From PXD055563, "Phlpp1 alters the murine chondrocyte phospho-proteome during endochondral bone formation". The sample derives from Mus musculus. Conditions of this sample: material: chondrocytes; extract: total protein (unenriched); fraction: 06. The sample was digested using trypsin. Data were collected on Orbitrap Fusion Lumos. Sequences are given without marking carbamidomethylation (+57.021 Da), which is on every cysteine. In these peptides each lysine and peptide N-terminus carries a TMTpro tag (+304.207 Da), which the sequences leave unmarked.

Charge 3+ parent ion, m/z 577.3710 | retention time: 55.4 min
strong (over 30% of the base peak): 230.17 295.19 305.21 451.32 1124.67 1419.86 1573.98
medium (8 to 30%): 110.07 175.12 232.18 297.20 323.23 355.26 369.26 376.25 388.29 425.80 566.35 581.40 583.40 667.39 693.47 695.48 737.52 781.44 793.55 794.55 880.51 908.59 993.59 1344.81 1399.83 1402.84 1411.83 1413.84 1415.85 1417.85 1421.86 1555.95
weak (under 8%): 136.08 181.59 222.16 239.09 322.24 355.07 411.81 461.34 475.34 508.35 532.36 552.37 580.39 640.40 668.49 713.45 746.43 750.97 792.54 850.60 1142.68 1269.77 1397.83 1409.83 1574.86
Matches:
#1 KLVNTDK	0.99
Modifications: only the fixed ones | Monoisotopic mass: 1729.0920 Da | Precursor mass error: -0.5 ppm | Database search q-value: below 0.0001 | Organism: Mus musculus | Residues the ladder does not order: none
Marked peaks:
451.32,y1
566.35,y2
667.39,y3
781.44,y4
880.51,y5
993.59,y6
737.52,b1
369.26,b1++
850.60,b2
425.80,b2++
475.34,b3++
532.36,b4++
640.40,b6++
305.21,whole tag